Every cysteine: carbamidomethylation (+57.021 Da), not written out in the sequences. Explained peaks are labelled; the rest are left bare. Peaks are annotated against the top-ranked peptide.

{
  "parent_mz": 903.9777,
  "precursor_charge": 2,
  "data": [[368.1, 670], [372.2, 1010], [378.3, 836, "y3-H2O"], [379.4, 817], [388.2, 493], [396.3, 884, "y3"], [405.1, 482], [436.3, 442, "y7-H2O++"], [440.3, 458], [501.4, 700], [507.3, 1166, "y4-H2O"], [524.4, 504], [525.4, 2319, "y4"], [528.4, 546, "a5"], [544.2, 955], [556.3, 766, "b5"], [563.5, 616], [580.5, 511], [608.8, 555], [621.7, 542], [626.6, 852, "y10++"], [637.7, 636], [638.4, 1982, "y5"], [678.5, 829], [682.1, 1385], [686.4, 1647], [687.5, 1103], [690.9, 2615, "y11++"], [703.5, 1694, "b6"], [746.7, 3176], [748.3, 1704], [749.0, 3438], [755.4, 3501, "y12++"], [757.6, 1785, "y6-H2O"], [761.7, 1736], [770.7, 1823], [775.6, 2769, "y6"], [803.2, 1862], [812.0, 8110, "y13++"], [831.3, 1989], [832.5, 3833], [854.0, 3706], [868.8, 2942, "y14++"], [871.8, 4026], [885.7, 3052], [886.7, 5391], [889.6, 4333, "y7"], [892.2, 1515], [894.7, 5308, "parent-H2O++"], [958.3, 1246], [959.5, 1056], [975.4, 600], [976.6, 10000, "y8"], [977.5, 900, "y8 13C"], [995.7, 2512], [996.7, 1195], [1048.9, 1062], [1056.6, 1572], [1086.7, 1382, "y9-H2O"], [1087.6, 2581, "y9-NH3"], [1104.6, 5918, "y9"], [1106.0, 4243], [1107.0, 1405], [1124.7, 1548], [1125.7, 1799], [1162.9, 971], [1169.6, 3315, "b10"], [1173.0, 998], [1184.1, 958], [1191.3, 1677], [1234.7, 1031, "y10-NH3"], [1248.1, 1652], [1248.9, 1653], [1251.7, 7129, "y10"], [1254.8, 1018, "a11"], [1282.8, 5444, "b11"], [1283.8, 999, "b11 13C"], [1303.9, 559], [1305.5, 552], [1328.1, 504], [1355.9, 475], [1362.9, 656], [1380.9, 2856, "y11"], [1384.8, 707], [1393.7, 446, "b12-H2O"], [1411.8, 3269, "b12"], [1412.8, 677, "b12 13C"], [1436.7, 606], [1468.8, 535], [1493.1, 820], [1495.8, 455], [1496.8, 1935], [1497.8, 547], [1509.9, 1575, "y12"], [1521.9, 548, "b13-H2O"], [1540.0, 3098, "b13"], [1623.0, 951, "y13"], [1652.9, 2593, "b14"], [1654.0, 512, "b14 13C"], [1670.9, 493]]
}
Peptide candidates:
- ALLEEFQSNHIEQLK(+8.01) - near certain
Bonds covered: 14 of 14
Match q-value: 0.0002
Protein match: Chorismate synthase (aroC, A6QH17)
Location: 361-375
Taxon: Staphylococcus aureus
Observed mass: 1805.941 Da
Residues the ladder does not order: none

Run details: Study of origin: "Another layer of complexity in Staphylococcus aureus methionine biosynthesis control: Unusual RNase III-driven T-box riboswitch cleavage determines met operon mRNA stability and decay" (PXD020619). Source species: Staphylococcus aureus subsp. aureus str. Newman. enzyme=trypsin. Low-resolution MS/MS; allow 0.5 m/z on fragment masses.